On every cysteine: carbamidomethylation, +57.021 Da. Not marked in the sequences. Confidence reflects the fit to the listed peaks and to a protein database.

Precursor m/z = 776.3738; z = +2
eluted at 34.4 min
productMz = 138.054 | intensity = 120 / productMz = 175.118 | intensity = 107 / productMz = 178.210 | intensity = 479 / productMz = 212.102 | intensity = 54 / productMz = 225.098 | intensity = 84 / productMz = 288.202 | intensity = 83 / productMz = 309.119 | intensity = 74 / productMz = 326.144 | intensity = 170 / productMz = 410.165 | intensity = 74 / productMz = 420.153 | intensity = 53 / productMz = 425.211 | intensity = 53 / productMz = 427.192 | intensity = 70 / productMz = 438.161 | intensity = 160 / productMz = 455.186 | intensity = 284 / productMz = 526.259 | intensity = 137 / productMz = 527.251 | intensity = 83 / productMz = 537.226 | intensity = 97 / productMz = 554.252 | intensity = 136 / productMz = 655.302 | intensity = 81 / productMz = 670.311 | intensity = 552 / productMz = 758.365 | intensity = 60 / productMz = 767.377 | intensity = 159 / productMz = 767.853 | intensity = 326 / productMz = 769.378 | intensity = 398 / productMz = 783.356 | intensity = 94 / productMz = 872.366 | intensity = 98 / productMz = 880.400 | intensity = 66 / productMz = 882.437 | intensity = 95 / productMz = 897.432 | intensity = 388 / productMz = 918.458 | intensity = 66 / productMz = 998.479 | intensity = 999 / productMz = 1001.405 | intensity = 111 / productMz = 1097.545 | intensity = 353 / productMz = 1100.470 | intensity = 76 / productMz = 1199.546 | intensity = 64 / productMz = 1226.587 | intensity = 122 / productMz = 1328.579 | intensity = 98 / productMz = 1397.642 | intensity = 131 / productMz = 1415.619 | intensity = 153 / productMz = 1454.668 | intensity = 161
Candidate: PGGNEVTQVGSTSYR
Confidence: almost certain
PTMs: none
Elemental formula: C64H102N20O25
Calculated mass: 1550.7325 Da
Mass error: +0.4 ppm
Bond coverage: 12 of 14
Precursor neutral mass: 1550.733 Da
Residues whose order the peaks leave open: G10-S11, S13-Y14
Fragment ions:
175.118 y1
212.102 b3
309.119 b4-NH3
326.144 b4
425.211 y3
427.192 a5
438.161 b5-NH3
455.186 b5
526.259 y4
537.226 b6-NH3
554.252 b6
655.302 b7
670.311 y6
767.377 p-H2O(2+)
767.853 p-NH3(2+)
769.378 y7
783.356 b8
880.400 y8-NH3
882.437 b9
897.432 y8
998.479 y9
1097.545 y10
1226.587 y11
1397.642 y13
1454.668 y14

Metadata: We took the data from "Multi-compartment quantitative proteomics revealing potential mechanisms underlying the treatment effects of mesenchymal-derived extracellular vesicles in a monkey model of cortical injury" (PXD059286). Species: Macaca mulatta. Conditions of this sample: material: depleted plasma; health: cortical injury of primary motor cortex; time: 14 days after injury (before second infusion). The peptides come from proteins digested with trypsin. Tandem mass spectra were obtained on Orbitrap Fusion Lumos by means of HCD fragmentation.